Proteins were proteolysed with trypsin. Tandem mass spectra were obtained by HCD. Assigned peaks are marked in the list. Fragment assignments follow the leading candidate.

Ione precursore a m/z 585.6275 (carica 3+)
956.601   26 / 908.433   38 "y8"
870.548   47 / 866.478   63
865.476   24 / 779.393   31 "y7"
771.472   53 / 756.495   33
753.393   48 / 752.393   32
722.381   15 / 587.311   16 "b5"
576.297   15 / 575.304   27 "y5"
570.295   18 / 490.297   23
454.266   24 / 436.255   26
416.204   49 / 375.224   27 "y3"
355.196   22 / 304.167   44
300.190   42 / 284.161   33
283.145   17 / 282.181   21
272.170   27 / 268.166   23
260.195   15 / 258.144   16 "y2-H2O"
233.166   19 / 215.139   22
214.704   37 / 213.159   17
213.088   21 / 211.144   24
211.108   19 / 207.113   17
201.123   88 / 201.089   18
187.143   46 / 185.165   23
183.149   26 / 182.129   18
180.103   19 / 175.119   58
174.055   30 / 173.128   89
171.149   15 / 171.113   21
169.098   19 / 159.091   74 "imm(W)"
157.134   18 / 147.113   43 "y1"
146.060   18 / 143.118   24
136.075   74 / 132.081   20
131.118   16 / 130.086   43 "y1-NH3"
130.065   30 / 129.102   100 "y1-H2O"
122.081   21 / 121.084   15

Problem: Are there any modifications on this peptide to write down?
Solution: Yes (oxidation on M7).

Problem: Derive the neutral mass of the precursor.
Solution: Using (m/z − 1.00728) × 3, the mass is 1753.861 Da.

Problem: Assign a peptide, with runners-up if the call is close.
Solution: {"WTSIVLM(ox)EGFAEVEK": "near certain, 99%"}

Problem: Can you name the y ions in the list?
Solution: y1, y3, y5, y7 and y8.

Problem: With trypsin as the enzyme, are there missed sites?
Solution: None were missed.

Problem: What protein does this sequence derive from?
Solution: ATP synthase CF1 epsilon subunit (atpE, G9FI97, Phaeocystis antarctica), residues 57 to 71 (not unique: other genes encoding it, 1).

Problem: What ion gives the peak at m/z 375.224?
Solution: The peak at m/z 375.224 is the ion y3, which here means the last 3 residues (VEK), charge 1+.